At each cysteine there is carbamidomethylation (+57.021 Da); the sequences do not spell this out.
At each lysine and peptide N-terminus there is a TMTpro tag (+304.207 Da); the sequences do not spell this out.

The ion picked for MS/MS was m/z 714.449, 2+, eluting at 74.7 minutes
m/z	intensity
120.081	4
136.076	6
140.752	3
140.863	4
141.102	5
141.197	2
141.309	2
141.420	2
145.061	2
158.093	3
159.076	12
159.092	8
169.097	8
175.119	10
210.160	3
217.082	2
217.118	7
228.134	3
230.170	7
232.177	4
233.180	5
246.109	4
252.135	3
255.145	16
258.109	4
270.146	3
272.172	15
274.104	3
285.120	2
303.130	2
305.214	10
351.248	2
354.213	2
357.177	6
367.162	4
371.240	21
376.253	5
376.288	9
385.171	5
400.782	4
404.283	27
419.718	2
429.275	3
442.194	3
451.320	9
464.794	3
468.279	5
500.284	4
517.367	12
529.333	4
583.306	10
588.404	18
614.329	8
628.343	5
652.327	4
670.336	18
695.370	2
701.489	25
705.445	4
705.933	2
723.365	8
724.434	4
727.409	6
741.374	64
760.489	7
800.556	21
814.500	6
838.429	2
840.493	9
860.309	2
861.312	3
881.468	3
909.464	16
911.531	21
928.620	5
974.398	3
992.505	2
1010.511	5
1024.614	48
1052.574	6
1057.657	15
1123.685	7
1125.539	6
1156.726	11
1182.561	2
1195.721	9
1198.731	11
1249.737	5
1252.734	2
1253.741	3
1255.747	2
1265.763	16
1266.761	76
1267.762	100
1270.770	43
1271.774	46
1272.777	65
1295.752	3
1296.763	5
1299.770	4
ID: VLALVQEVPR - near certain
Calculated monoisotopic mass: 1426.8832 Da | Bonds covered: 9 of 9 | Observed mass: 1426.883 Da | Order not shown by the fragments: none
Assignments:
y9: 1024.614
b1: 404.283
b4: 701.489
y3: 371.240
b5: 800.556
y8: 911.531
b3: 588.404
y2-NH3: 255.145
y2: 272.172
b7: 1057.657
b2: 517.367
b8: 1156.726
y1: 175.119
intact tag: 305.214
y7: 840.493
a1: 376.288
y6: 727.409
int. VQE: 357.177
y5: 628.343
b6: 928.620
y4: 500.284
p-H2O++: 705.445
y1-NH3: 158.093
y3-NH3: 354.213
p-NH3++: 705.933

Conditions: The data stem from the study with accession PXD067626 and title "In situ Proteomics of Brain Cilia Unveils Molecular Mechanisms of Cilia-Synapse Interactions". The sample comes from Mus musculus. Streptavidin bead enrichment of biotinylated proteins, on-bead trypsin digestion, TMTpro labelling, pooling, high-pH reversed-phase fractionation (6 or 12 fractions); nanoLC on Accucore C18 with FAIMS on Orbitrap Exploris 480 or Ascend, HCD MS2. Sample conditions: extract: streptavidin-enriched biotinylated proteins; fraction: fraction 8. The protease used was trypsin. Acquired with HCD fragmentation.